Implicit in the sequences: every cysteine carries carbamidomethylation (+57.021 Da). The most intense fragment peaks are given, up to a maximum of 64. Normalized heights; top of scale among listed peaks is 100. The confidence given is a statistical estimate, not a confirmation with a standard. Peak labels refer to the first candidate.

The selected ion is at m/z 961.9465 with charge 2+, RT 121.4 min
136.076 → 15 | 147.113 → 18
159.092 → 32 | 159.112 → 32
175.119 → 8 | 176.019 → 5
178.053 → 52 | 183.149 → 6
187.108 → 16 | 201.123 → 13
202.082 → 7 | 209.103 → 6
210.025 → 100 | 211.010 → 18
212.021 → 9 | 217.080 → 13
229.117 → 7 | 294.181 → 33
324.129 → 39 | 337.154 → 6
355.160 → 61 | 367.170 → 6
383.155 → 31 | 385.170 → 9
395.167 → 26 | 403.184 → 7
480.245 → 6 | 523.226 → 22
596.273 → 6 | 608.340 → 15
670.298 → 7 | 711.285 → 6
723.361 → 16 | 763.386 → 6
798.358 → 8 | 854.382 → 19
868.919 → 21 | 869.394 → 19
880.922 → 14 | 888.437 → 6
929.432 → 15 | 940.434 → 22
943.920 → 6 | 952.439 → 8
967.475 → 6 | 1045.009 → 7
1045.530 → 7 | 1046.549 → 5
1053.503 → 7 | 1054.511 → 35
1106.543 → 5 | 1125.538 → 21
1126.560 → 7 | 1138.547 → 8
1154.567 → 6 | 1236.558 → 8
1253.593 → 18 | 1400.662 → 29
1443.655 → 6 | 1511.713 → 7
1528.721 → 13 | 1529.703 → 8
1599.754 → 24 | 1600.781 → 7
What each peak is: {"147.11": "y1", "294.18": "y2", "480.25": "y4", "854.38": "y8", "967.48": "y9", "1054.51": "y10", "1125.54": "y11", "1253.59": "y12", "1400.66": "y13", "1528.72": "y14", "1599.75": "y15", "868.92": "y16^2+", "324.13": "b3", "395.17": "b4", "523.23": "b5", "670.30": "b6", "798.36": "b7", "869.39": "b8", "1443.66": "b14", "1236.56": "y12-NH3", "1511.71": "y14-NH3", "1138.55": "b11-H2O", "367.17": "a4"}
Candidate: DAHAQFQASLSSAEADFK
Probability: 99%
Molecular formula: C83H123N23O30
Precursor mass error: -1.1 ppm
Explained intensity: 39%
Bond coverage: 12 of 17
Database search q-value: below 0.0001
Protein: Spectrin alpha chain (alpha-Spec, P13395)
Protein positions: 2079-2096

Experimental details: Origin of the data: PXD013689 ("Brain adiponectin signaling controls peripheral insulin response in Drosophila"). The biological source of the sample is Drosophila melanogaster. The sample: material: whole larvae lysate; extract: anti-Myc immunoprecipitation. Protease for the digest: trypsin. MS used: Q Exactive.